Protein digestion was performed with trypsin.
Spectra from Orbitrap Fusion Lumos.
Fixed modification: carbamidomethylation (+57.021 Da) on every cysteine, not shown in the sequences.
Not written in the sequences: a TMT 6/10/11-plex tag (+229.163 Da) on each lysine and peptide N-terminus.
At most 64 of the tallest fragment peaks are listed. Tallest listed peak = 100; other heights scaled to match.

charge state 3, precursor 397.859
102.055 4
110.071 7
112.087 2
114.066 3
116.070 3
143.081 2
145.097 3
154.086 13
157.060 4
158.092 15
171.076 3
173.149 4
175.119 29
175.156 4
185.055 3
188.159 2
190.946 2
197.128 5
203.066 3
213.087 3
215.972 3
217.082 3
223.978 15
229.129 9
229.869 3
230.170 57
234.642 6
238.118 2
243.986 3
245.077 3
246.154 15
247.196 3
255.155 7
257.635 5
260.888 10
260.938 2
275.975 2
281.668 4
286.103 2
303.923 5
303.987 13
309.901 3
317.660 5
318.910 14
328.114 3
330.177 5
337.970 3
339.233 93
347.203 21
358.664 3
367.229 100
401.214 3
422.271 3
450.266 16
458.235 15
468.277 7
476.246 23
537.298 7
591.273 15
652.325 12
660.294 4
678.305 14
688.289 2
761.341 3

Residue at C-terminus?
R, arginine.

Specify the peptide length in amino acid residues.
It contains 8 residues.

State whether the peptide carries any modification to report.
Yes, it is modified: oxidation on M2.

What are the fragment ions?
ion	m/z
y1 +R	175.119
y2 +A	246.154
y3 +T	347.203
y4 +E	476.246
y5 +D	591.273
y6 +S	678.305
b1 +H	367.229
b2^2 +M[Oxidation]	257.635
b4^2 +SD	358.664
y1-17	158.092
y2-17	229.129
y3-17	330.177
y4-18	458.235
y6-18	660.294
y7-64	761.341
b2-64	450.266
b3-64	537.298
b4-64	652.325
a1	339.233
int(SD-18)	185.055
int(SD)	203.066
int(DE-28)	217.082
int(DE)	245.077
imm(E)	102.055
imm(H)	110.071
imm(R-17)	112.087
cleaved tag	230.170

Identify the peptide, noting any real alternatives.
HM[Oxidation]SDETAR
Probability: 99%
Alternative assignments: none

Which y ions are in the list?
y1, y2, y3, y4, y5 and y6.

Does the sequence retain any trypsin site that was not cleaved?
There are none.